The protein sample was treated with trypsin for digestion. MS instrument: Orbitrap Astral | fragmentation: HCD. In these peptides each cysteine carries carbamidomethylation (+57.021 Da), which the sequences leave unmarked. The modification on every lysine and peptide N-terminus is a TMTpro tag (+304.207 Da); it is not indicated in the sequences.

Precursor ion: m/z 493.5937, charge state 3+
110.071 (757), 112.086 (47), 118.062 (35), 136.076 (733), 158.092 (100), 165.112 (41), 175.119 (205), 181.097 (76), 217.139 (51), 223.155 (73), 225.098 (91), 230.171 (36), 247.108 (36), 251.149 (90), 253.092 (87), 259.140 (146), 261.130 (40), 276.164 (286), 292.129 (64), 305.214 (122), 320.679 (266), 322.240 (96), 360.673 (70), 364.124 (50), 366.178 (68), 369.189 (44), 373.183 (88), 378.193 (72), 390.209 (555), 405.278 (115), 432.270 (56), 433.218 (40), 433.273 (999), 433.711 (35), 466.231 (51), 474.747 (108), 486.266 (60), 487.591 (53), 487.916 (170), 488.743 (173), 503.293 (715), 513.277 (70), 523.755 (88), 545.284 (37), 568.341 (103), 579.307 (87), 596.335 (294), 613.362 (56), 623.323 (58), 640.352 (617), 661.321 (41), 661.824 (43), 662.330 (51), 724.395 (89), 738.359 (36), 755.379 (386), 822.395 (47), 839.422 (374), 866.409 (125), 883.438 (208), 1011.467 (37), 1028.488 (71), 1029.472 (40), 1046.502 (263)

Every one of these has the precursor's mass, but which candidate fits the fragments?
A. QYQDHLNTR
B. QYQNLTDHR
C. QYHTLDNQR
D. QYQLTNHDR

The answer is A. Per candidate, the matched b and y ions number 17 for A, 9 for B, 6 for C and 9 for D.

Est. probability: 99%
Assignments: 175.12 y1; 276.16 y2; 390.21 y3; 503.29 y4; 640.35 y5; 320.68 y5 2+; 755.38 y6; 378.19 y6 2+; 883.44 y7; 1046.50 y8; 523.76 y8 2+; 433.27 b1; 596.34 b2; 724.40 b3; 839.42 b4; 488.74 b5 2+; 545.28 b6 2+; 158.09 y1-NH3; 259.14 y2-NH3; 373.18 y3-NH3; 486.27 y4-NH3; 623.32 y5-NH3; 738.36 y6-NH3; 369.19 y6-H2O 2+; 866.41 y7-NH3; 433.22 y7-H2O 2+; 433.71 y7-NH3 2+; 1028.49 y8-H2O; 1029.47 y8-NH3; 579.31 b2-NH3; 822.40 b4-NH3; 405.28 a1; 568.34 a2; 487.59 parent-H2O 3+; 487.92 parent-NH3 3+; 223.16 internal HL-CO; 225.10 internal DH-CO; 251.15 internal HL; 253.09 internal DH; 292.13 internal YQ; 366.18 internal DHL; 110.07 immonium H; 112.09 immonium R-NH3; 136.08 immonium Y; 305.21 intact tag